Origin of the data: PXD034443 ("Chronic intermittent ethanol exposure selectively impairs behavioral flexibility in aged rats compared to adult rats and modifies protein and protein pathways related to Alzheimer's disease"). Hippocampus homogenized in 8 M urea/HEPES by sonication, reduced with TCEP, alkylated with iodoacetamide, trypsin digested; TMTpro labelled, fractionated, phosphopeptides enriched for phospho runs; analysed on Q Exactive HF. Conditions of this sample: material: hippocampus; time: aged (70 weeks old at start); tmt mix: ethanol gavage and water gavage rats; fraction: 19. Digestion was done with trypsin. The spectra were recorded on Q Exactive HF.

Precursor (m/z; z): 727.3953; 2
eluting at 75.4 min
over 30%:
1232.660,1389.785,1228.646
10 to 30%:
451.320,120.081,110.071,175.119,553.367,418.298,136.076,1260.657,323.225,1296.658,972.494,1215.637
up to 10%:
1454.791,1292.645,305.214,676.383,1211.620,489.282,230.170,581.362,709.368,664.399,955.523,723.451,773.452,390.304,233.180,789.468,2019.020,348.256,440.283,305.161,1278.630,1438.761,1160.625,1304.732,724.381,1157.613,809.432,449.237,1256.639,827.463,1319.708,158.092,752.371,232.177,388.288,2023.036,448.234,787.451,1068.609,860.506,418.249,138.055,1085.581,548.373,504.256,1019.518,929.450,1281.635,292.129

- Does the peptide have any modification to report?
  Yes; a TMTpro tag on the N-terminus and oxidation on M3.

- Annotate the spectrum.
  y1 +R at 175.12, b1 +[TMTpro]-L at 418.30, b2 +Y at 581.36, b5 +M[Oxidation]YQ at 1019.52, y1-NH3 at 158.09, y2-NH3 at 305.16, y3-NH3 at 418.25, y5-NH3 at 709.37, y6-CH4SO at 809.43, y7-CH4SO at 972.49, b3-CH4SO at 664.40, b4-CH4SO at 827.46, b5-CH4SO at 955.52, b6-CH4SO at 1068.61, a1 at 390.30, a2 at 553.37, imm F at 120.08, imm Y at 136.08, cleaved tag at 305.21

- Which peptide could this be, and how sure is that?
  [TMTpro]-LYM[Oxidation]YQLFR - very high, 98%

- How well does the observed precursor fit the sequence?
  The calculated m/z is 727.3953, so the error is 0.0 ppm.

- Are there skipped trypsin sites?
  There are none.

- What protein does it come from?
  Glycogen synthase kinase-3 beta (Gsk3b, P18266), residues 160 to 167.